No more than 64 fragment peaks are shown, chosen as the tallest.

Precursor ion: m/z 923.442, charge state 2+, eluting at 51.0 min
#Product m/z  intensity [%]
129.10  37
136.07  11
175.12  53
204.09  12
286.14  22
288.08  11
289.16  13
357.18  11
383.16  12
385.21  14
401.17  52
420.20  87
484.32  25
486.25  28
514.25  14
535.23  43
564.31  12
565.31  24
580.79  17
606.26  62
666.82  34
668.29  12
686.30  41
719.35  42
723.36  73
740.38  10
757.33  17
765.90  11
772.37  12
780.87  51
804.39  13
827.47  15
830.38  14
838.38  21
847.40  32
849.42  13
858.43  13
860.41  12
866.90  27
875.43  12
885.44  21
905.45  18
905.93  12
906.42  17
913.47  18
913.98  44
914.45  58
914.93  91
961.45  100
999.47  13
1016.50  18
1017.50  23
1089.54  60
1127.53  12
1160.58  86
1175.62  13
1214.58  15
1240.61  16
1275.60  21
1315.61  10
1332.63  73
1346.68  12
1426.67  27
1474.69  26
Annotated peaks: 175.12 is y1 +R; 289.16 is y2 +N; 420.20 is y3 +M; 535.23 is y4 +D; 606.26 is y5 +A; 719.35 is y6 +L; 847.40 is y7 +Q; 961.45 is y8 +N; 1089.54 is y9 +K; 1160.58 is y10 +A; 580.79 is y10++; 1275.60 is y11 +D; 1332.63 is y12 +G; 666.82 is y12++; 723.36 is y13++ +L; 780.87 is y14++ +D; 838.38 is y15++ +D; 866.90 is y16++ +G; 286.14 is b3 +LGD; 401.17 is b4 +D; 514.25 is b5 +L; 686.30 is b7 +GD; 757.33 is b8 +A; 885.44 is b9 +K; 999.47 is b10 +N; 1127.53 is b11 +Q; 1240.61 is b12 +L; 1426.67 is b14 +AD; 830.38 is y7-NH3; 1315.61 is y12-NH3; 772.37 is y14-NH3++; 383.16 is b4-H2O; 668.29 is b7-H2O; 486.25 is a5; 914.93 is prec-NH3++; 288.08 is int GDD; 357.18 is int LGDA
Proposed peptides:
1. LGDDLGDAKNQLADMNR (confidence 99%)
Elemental formula: C74H124N24O29S
Intensity explained: 72%
Protein match: Paramyosin (100114679, A0A7M7H8N9)
Taxon: Nasonia vitripennis
Precursor neutral mass: 1844.869 Da

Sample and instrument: The sample comes from Nasonia vitripennis. Tissues crushed in liquid nitrogen, lysed in PBS with 0.1% SDS and protease inhibitors; 15 µg short-run SDS-PAGE, single band in-gel reduced, alkylated, trypsin-digested; label-free nanoLC-MS/MS on Q Exactive HF. The protease used was trypsin. Instrument | Q Exactive HF.